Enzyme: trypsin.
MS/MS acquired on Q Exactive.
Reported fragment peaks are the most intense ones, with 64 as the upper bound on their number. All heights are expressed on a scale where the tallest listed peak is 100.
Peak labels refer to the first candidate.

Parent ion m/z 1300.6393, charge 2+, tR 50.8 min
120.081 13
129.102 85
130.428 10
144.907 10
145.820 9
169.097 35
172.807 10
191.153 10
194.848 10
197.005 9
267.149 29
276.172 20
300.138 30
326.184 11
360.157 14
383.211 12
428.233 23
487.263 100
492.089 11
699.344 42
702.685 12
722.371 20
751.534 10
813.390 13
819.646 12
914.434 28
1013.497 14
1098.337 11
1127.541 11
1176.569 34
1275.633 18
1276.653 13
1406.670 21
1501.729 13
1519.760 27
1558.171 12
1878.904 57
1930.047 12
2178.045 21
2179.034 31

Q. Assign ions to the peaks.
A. y5 = 487.26, y7 = 699.34, y8 = 813.39, y9 = 914.43, y10 = 1013.50, y11 = 1176.57, y12 = 1275.63, y13 = 1406.67, y14 = 1519.76, y17 = 1878.90, y20 = 2178.05, b6 = 722.37, y3-17 = 326.18, a2 = 267.15, int. PA = 169.10, int. FK = 276.17, int. PAM = 300.14, int. PFD = 360.16, int. KPAM = 428.23, imm(F) = 120.08, y20 13C = 2179.03

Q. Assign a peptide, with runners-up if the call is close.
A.
- FFKPAMPFDLMVYVTNPDGSPAR: almost certain